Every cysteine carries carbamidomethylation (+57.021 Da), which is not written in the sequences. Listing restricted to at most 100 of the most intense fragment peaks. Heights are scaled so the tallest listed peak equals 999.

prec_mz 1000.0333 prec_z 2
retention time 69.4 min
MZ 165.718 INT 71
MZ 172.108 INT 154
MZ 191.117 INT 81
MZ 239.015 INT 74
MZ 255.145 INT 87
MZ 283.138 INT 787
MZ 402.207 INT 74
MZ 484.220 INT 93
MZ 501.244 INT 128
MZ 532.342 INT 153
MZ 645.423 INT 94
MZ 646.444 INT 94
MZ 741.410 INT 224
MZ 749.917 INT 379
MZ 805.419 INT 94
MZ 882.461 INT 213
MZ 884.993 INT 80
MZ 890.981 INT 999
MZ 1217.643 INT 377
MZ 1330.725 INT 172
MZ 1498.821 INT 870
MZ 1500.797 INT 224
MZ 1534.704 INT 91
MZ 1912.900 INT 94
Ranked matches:
  AFPGQPAINQDSQISGLKK (90%)
Monoisotopic mass: 1998.0534 Da
Error: -0.7 ppm
Bonds covered: 6 of 18
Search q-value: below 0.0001
From protein: NADH-dependent flavin oxidoreductase (BATR1942_10410, A0ABN3ZAP5)
Protein positions: 71-89
Neutral mass: 1998.052 Da
Matched peaks: 890.981 (y17++), 1498.821 (y14), 283.138 (internal PGQ), 749.917 (y14++), 1217.643 (y11), 741.410 (y14-NH3++), 882.461 (y17-NH3++), 1330.725 (y12), 532.342 (y5), 501.244 (b5), 805.419 (y15-NH3++), 645.423 (y6), 484.220 (b5-NH3), 191.117 (a2)

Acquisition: The biological material was derived from Bacillus atrophaeus ATCC 9372. Recorded for this sample: strain: ATCC 9372; material: spores; extract: SDS-PAGE single band, trypsin digest. Protease for the digest: trypsin. Spectrometer: Q Exactive HF.